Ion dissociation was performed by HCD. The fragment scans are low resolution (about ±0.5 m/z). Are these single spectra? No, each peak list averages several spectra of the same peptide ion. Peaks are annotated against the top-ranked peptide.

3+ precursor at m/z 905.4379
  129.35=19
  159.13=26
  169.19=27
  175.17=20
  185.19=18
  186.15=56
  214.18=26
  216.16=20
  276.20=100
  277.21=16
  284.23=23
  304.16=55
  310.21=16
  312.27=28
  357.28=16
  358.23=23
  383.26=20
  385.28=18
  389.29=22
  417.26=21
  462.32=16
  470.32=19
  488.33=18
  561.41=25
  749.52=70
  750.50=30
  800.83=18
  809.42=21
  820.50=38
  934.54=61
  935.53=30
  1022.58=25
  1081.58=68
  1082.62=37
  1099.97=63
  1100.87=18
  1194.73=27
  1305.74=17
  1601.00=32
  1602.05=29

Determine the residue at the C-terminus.
Arginine (R).

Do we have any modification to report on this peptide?
No, none.

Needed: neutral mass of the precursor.
2713.292 Da [(m/z − 1.00728) × 3].

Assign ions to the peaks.
| m/z | ion |
|---|---|
| 159.13 | immonium W |
| 175.17 | y1 |
| 186.15 | a2 |
| 214.18 | b2 |
| 276.20 | y2 |
| 357.28 | b6²⁺ |
| 383.26 | b3-NH3 |
| 462.32 | y4 |
| 561.41 | y5 |
| 749.52 | y7 |
| 750.50 | y7 13C |
| 820.50 | y8 |
| 934.54 | y9 |
| 935.53 | y9 13C |
| 1022.58 | b9 |
| 1081.58 | y10 |
| 1082.62 | y10 13C |
| 1194.73 | y11 |
| 1305.74 | b12 |

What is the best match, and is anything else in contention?
#1 NVWDVVGHDPSVSQLFNAGMVADTR, 99%

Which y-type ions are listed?
y1, y2, y4, y5, y7, y8, y9, y10 and y11.

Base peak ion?
Peak m/z 276.20 -> y2: the last 2 residues (TR), charge 1+.